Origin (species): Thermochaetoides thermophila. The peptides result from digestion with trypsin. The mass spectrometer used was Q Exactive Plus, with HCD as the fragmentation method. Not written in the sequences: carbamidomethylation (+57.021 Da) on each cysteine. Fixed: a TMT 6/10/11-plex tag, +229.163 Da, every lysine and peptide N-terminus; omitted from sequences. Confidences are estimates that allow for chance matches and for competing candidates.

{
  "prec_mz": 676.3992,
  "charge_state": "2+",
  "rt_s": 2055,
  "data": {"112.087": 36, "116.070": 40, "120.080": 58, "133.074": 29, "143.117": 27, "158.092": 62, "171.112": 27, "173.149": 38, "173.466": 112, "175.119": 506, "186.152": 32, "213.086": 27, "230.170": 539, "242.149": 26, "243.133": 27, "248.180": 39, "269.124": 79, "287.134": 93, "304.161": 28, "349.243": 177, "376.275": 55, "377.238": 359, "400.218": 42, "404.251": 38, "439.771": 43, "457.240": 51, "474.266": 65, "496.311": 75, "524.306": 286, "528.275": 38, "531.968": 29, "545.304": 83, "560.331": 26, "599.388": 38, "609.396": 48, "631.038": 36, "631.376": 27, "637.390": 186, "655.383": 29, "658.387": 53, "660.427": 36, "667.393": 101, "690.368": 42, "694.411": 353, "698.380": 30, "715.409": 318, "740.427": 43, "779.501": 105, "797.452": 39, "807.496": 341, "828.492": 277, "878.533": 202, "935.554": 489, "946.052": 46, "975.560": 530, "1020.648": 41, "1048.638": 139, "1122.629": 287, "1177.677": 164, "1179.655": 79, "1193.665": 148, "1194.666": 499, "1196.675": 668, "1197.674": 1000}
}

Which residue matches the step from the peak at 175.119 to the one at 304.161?
The residue mass of glutamate (E) is 129.043, which matches the gap of 129.042.

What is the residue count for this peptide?
The peptide is 10 residues long.

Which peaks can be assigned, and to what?
175.119: y1
304.161: y2
474.266: y4
545.304: y5
658.387: y6
715.409: y7
828.492: y8
975.560: y9
377.238: b1
524.306: b2
637.390: b3
694.411: b4
807.496: b5
878.533: b6
935.554: b7
1048.638: b8
1177.677: b9
158.092: y1-NH3
287.134: y2-NH3
400.218: y3-NH3
457.240: y4-NH3
528.275: y5-NH3
698.380: y7-NH3
349.243: a1
496.311: a2
609.396: a3
779.501: a5
1020.648: a8
667.393: precursor-H2O 2+
143.117: int(LG-CO)
171.112: int(LG)
242.149: int(GLA)
243.133: int(LE)
112.087: immonium R-NH3
120.080: immonium F
230.170: whole tag

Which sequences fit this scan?
FFLGLAGLER
Probability: 99%
Other possibilities: none

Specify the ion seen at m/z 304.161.
At m/z 304.161: y2, corresponding to the last 2 residues (ER), charge 1+.

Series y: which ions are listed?
y1, y2, y4, y5, y6, y7, y8 and y9.

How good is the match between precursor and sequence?
The calculated value is m/z 676.4004, and the resulting error is -1.8 ppm.